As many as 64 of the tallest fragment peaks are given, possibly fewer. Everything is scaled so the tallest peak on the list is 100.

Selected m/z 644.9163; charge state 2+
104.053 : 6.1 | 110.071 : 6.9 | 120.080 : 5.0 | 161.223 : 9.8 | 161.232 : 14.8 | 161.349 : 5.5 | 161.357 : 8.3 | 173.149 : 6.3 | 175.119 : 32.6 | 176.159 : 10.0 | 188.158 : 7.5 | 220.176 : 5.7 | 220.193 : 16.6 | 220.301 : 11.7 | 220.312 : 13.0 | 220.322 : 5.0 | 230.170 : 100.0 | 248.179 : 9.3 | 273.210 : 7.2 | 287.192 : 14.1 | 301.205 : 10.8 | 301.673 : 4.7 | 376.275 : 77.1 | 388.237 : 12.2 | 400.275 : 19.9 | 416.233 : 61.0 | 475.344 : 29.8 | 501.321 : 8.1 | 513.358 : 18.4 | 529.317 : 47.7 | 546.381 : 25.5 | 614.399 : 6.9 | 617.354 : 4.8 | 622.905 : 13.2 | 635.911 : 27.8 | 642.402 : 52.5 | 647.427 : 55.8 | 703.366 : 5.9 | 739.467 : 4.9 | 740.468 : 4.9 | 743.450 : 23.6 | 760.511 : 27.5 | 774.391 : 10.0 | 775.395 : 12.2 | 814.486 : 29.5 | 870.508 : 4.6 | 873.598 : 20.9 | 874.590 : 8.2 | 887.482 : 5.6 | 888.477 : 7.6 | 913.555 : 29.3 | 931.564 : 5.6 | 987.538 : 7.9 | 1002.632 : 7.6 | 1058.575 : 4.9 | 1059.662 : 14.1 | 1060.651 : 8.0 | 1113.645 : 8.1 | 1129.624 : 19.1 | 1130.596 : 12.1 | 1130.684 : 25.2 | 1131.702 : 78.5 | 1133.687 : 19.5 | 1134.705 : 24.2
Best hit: (tmt)-GELLTAVK(tmt) - 0.99
Formula: C53[13C]8H107N11[15N]2O16; Matched intensity: 54%; Bonds covered: 7 of 7; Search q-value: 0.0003; Taxon: Oceanidesulfovibrio marinus; Order not shown by the fragments: none
Identified fragments:
- y1, 376.275
- y2, 475.344
- y3, 546.381
- y4, 647.427
- y5, 760.511
- y6, 873.598
- y7, 1002.632
- b1, 287.192
- b2, 416.233
- b3, 529.317
- b4, 642.402
- b5, 743.450
- b6, 814.486
- b7, 913.555
- a2, 388.237
- a3, 501.321
- p-H2O 2+, 635.911
- intact tag, 230.170

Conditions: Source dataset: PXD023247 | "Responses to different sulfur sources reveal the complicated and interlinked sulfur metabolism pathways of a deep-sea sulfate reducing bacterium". The sample under study is from Oceanidesulfovibrio marinus. The sample: run type: fraction series; strain: CS1; material: cells. Protease: trypsin. Tandem mass spectra were obtained on Q Exactive Plus by means of HCD fragmentation.